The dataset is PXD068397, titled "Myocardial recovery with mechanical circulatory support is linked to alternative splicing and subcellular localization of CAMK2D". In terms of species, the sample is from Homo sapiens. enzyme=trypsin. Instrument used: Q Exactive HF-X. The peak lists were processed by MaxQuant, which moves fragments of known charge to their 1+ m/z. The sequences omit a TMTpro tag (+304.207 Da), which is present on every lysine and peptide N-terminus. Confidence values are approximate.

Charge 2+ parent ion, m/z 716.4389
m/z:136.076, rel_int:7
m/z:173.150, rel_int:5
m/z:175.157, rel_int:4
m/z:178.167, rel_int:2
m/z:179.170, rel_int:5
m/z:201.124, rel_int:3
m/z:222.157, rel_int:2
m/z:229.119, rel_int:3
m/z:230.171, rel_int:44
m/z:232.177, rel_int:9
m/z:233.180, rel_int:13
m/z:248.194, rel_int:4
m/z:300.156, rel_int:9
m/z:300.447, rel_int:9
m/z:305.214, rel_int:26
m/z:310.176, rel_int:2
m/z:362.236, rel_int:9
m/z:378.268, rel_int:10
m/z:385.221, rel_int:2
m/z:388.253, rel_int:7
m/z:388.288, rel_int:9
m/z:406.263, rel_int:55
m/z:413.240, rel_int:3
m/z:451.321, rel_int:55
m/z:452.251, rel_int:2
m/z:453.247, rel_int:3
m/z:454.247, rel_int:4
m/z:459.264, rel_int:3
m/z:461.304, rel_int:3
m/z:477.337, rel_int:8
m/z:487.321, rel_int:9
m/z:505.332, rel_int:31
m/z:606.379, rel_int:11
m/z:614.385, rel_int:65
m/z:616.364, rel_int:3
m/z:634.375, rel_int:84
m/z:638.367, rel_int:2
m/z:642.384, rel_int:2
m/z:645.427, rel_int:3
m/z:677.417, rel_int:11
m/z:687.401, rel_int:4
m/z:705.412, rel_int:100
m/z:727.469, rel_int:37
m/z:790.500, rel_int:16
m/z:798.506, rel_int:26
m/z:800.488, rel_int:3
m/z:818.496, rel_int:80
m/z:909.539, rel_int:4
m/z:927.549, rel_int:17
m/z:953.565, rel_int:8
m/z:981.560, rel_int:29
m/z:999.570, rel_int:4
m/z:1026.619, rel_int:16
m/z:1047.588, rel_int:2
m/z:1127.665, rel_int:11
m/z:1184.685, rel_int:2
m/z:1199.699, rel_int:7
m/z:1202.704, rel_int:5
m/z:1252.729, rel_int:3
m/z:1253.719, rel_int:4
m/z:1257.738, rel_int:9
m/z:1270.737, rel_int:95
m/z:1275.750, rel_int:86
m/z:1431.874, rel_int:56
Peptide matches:
- TVEALYK: 99%
Formula: C54[13C]14H112N10[15N]4O18 | Calculated mass: 1430.8630 Da | Error: +0.2 ppm | Backbone bonds with an ion: 6 of 6 | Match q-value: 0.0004 | From protein: Solute carrier family 25 member 3 (SLC25A3, Q00325) | Location: 241-247 | Species: Homo sapiens | Precursor neutral mass: 1430.863 Da | Order not fixed by the main ion series: none
Peak labels: 705.41 b4, 634.38 b3, 818.50 b5, 614.39 y2, 1431.87 parent, 406.26 b1, 451.32 y1, 727.47 y3, 505.33 b2, 981.56 b6, 305.21 intact tag, 798.51 y4, 927.55 y5, 790.50 a5, 1026.62 y6, 677.42 a4, 606.38 a3, 378.27 a1, 300.16 internal-VEA, 487.32 b2-H2O, 477.34 a2, 953.57 a6, 136.08 Y immonium, 687.40 b4-H2O, 909.54 y5-H2O, 229.12 internal-VE, 413.24 internal-VEAL, 201.12 internal-VE-CO, 800.49 b5-H2O, 616.36 b3-H2O